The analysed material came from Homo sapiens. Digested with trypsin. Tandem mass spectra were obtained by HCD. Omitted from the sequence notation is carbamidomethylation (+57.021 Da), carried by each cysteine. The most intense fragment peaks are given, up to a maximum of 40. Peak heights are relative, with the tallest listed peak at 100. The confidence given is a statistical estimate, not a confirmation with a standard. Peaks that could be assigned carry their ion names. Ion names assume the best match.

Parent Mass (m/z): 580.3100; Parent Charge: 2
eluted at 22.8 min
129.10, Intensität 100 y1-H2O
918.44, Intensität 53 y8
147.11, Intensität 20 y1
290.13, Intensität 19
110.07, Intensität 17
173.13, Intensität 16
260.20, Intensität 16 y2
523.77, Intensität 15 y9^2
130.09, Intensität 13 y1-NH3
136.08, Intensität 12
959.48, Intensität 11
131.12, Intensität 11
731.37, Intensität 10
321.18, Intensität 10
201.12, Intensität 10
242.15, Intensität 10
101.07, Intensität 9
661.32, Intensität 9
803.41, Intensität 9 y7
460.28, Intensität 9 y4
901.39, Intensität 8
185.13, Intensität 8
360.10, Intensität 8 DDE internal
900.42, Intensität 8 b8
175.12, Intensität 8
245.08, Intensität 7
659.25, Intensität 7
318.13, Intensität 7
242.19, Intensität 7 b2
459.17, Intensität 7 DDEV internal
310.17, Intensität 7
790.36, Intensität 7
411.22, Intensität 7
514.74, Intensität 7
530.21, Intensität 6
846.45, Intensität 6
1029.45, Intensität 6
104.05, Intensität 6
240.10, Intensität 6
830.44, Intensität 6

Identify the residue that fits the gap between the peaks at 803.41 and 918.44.
Subtraction gives 115.03, which matches the residue mass of aspartate (D) (115.03).

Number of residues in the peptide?
The peptide is 10 residues long.

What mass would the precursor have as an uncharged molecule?
It comes to 1158.605 Da, via (m/z − 1.00728) × 2.

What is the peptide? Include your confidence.
LKDDEVAQ[Deamidated]LK
How sure: near certain

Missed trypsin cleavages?
1 (after K2).